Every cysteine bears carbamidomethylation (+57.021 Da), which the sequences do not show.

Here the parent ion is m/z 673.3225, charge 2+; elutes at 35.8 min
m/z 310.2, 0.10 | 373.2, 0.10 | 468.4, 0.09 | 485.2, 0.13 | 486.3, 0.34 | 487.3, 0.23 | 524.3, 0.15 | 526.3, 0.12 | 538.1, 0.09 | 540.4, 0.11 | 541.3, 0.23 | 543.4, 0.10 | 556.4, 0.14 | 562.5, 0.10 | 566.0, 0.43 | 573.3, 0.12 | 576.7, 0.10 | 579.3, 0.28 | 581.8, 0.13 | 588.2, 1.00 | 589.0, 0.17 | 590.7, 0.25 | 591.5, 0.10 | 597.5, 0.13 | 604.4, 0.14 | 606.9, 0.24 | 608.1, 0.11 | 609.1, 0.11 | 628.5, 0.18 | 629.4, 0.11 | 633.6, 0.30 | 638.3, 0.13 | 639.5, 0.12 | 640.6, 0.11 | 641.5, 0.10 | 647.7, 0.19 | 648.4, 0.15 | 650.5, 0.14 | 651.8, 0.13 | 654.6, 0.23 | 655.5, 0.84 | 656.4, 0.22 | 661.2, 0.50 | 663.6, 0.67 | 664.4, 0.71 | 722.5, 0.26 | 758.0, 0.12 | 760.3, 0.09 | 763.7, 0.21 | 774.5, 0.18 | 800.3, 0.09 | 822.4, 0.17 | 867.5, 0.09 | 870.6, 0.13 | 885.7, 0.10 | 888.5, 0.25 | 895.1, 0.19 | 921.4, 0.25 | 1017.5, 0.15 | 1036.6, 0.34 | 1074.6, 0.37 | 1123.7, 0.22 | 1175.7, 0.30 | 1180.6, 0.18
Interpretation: GITGENLHVDSGF, probability 99%
Modified residues: none | Chemical formula: C58H88N16O21 | Explained intensity: 36% | Source protein: Enoyl-[acyl-carrier-protein] reductase [NADH] FabI (fabI, P54616) | Location: 241-253 | Taxon: Bacillus subtilis | Neutral mass: 1344.630 Da | Stretches of unproven order: G1-I2
What each peak is:
y3: 310.2
y5: 524.3
y10(2+): 538.1
y11(2+): 588.2
y6: 661.2
precursor-H2O(2+): 664.4
y7: 774.5
b8: 822.4
y8: 888.5
b9: 921.4
y9: 1017.5
b10: 1036.6
y10: 1074.6
b11: 1123.7
y11: 1175.7
b12: 1180.6

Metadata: The sample originates from Bacillus subtilis subsp. subtilis str. 168. Sample conditions: strain: 168 trp+; material: cells (intracellular proteins); extract: Arg-C digest; method: LTQ Orbitrap Elite, CID. Fragmentation type: CID. Fragment masses are of low resolution, good to about 0.5 m/z.